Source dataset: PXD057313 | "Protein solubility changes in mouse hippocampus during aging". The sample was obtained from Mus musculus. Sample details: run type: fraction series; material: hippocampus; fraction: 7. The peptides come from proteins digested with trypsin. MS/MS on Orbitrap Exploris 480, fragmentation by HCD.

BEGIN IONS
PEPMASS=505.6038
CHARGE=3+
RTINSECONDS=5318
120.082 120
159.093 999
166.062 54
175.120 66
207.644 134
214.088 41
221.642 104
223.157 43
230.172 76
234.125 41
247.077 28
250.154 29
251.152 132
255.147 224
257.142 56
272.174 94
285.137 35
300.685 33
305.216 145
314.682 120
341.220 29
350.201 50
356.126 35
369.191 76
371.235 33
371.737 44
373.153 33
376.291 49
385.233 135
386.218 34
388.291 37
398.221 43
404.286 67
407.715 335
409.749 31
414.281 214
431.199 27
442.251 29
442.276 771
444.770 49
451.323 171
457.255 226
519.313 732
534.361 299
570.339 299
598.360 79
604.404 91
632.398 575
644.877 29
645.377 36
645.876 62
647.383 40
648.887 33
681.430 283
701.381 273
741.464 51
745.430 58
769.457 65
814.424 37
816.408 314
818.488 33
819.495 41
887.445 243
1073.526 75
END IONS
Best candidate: (+304.21)-HWADMLANPR
P(correct): 99%
Modified residues: a TMTpro tag on the N-terminus | Monoisotopic mass: 1513.7785 Da | Precursor error: +7.3 ppm | Cleavages seen: 9 of 9 | Protein: Synaptotagmin-5 (Syt5, Q9R0N5) | Organism: Mus musculus | Precursor neutral mass: 1513.790 Da | Order not fixed by the main ion series: none
Fragment ions:
175.120 → y_1 +R
272.174 → y_2 +P
386.218 → y_3 +N
457.255 → y_4 +A
570.339 → y_5 +L
701.381 → y_6 +M
816.408 → y_7 +D
887.445 → y_8 +A
1073.526 → y_9 +W
442.276 → b_1 +(+304.21)-H
221.642 → b_1(2+)
314.682 → b_2(2+) +W
350.201 → b_3(2+) +A
814.424 → b_4 +D
407.715 → b_4(2+)
255.147 → y_2-NH3
369.191 → y_3-NH3
414.281 → a_1
247.077 → int(DM)
373.153 → int(WAD)
431.199 → int(ADML)
159.093 → immonium W
305.216 → whole tag